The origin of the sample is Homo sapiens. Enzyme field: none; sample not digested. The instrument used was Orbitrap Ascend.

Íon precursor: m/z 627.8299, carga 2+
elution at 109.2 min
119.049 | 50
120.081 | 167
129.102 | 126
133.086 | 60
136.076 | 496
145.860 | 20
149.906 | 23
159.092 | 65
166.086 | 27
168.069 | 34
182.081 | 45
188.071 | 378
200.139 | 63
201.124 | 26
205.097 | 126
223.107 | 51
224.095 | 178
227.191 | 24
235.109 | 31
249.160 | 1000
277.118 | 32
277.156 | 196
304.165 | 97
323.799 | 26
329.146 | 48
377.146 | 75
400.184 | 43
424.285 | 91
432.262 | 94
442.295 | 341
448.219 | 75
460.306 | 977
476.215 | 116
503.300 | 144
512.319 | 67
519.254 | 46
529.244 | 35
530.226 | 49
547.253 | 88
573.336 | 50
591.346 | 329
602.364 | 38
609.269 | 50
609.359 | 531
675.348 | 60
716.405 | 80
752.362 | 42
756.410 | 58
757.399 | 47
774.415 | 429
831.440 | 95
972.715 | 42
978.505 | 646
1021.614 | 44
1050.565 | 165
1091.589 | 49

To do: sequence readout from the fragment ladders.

Precursor record: m/z 627.8299 | charge 2+ | neutral mass 1253.645 Da.

Take water plus a proton (19.018) as the start and read the y series from the C-terminus:
y1 205.097: +186.079 = W
y2 304.165: +99.068 = V
y3 432.262: +128.097 = K
y4 503.300: +71.038 = A
y5 602.364: +99.064 = V
y6 716.405: +114.041 = N
y7 831.440: +115.035 = D
y8 978.505: +147.065 = F
y9 1091.589: +113.084 = L/I
Going from the last y ion to the whole peptide (MH+): 163.06 = Y

For the b series, read from the N-terminus and start from a proton (1.007):
b2 277.156: +276.149 = a gap consistent with L/I + Y
b(n) 752.362: +475.206 = a gap, left open
b(n) 1050.565: +298.203 = a gap, left open
The gap from the last b ion to the whole peptide (MH+, less water) is 186.08, which corresponds to W

It matches YIFDNVAKVW, which is 1253.644 Da by calculation. The mass differences alone cannot distinguish L from I.

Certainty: 99%
Annotation: 120.081 -> imm F, 136.076 -> imm Y, 159.092 -> imm W, 200.139 -> internal AK, 205.097 -> y1+, 249.160 -> a2+, 277.156 -> b2+, 304.165 -> y2+, 329.146 -> internal DNV, 377.146 -> internal FDN, 400.184 -> internal DNVA, 432.262 -> y3+, 476.215 -> internal FDNV, 503.300 -> y4+, 602.364 -> y5+, 716.405 -> y6+, 752.362 -> b6+, 831.440 -> y7+, 978.505 -> y8+, 1050.565 -> b9+, 1091.589 -> y9+